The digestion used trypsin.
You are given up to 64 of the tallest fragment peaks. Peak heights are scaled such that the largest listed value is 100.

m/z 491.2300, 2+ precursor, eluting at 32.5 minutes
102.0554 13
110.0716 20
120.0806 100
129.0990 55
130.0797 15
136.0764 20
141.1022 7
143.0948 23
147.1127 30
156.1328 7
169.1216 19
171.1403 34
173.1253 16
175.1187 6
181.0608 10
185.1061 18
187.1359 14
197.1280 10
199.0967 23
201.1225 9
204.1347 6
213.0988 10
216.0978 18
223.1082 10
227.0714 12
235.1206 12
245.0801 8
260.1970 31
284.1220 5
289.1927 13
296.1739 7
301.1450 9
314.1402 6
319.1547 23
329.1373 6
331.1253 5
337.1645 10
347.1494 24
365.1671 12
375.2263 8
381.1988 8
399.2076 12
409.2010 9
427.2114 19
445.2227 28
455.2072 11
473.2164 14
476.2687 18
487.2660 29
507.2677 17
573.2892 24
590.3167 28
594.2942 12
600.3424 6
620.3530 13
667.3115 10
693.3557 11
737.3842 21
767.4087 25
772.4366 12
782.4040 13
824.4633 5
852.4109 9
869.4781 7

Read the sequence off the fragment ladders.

The neutral mass calculated from the precursor m/z 491.2300 and charge 2+ is 980.445 Da.

The y-ion series, read from the C-terminus, with a start of 19.018 (water plus a proton):
y1 147.1127: +128.0949 = K
y2 260.1970: +113.0843 = L/I
y3 375.2263: +115.0293 = D
y4 476.2687: +101.0424 = T
y5 590.3167: +114.0480 = N
y6 737.3842: +147.0675 = F
y7 852.4109: +115.0267 = D
How far from the last y ion to MH+? 129.04 = E

Sequence matched: EDFNTDLK (theoretical mass 980.445 Da). The steps do not tell L from I, so the letters chosen there are not shown by the ladders.

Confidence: firm
Ions assigned:
ion	m/z
a1	102.0554
imm F	120.0806
y1	147.1127
b2	245.0801
y2	260.1970
internal NTD	331.1253
y3	375.2263
y4	476.2687
y5-NH3	573.2892
y5	590.3167
y6	737.3842
y7	852.4109